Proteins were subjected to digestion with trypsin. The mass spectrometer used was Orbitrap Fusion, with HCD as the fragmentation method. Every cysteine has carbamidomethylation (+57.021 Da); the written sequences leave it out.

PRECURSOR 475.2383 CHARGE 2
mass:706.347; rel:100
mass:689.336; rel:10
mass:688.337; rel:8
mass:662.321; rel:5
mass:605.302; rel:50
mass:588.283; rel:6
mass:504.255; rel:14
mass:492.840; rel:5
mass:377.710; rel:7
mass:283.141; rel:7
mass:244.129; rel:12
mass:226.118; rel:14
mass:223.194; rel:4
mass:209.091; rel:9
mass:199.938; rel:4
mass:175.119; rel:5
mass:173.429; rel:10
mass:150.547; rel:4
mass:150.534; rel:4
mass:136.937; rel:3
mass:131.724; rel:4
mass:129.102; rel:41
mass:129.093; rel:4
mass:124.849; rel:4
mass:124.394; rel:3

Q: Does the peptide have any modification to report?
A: None.

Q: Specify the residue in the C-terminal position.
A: Arginine, R.

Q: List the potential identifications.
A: DKTTNQSR
P(correct): 0.99

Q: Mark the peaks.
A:
  175.12 y1
  226.12 b2-H2O
  244.13 b2
  504.26 y4
  588.28 y5-NH3
  605.30 y5
  688.34 b6
  706.35 y6

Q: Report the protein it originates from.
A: DAZ-associated protein 1 (DAZAP1, Q96EP5), residues 44 to 51.

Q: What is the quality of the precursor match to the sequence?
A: The error is -0.4 ppm relative to the theoretical m/z of 475.2385.

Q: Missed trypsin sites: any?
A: Missed sites: 1, after K2.

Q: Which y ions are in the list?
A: y1, y4, y5 and y6.